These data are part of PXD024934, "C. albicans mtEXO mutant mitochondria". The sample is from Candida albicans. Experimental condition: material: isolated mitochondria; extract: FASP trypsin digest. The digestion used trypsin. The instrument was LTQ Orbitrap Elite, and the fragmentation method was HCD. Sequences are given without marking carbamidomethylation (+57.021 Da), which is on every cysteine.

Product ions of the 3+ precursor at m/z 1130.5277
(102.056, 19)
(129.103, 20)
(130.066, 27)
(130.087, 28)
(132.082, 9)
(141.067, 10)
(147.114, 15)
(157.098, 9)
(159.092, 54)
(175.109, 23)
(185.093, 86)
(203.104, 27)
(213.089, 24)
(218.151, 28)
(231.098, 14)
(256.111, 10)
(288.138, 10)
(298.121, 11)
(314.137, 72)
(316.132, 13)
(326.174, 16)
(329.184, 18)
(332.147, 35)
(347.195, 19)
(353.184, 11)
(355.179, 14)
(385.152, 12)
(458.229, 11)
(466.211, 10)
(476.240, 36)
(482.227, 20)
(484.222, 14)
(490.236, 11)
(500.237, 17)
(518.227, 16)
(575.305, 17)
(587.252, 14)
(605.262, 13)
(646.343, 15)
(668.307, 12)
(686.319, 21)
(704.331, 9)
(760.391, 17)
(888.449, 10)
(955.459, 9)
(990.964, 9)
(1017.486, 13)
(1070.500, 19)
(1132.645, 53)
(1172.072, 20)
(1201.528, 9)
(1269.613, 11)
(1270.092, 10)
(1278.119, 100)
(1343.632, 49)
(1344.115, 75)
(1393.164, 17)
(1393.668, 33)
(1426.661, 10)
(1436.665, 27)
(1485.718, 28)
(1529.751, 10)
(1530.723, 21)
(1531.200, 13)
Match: TTEWSVMPDLYFYRDPEEIEQNAVEEAK [99%]
Mass error: +4.9 ppm
Share of listed intensity explained: 72%
Cleavages seen: 17 of 27
Organism: Candida albicans
Measured neutral mass: 3388.561 Da
Fragment matches:
mz,ion
102.056,imm. E
129.103,y1-H2O
130.087,y1-NH3
147.114,y1
159.092,imm. W
175.109,a2
185.093,b2-H2O
203.104,b2
213.089,int PD
218.151,y2
231.098,int TE
288.138,int EW-CO
298.121,int EW-H2O
314.137,b3-H2O
316.132,int EW
326.174,int PDL
329.184,y3-H2O
332.147,b3
347.195,y3
458.229,y4-H2O
476.240,y4
490.236,a4
500.237,y9-H2O++
518.227,b4
575.305,y5
587.252,b5-H2O
605.262,b5
646.343,y6
686.319,b6-H2O
704.331,b6
760.391,y7
888.449,y8
1017.486,y9
1172.072,y19++
1269.613,y21-NH3++
1278.119,y21++
1343.632,y22++
1393.164,y23++
1393.668,y23++ isotope
1436.665,y24++
1485.718,y13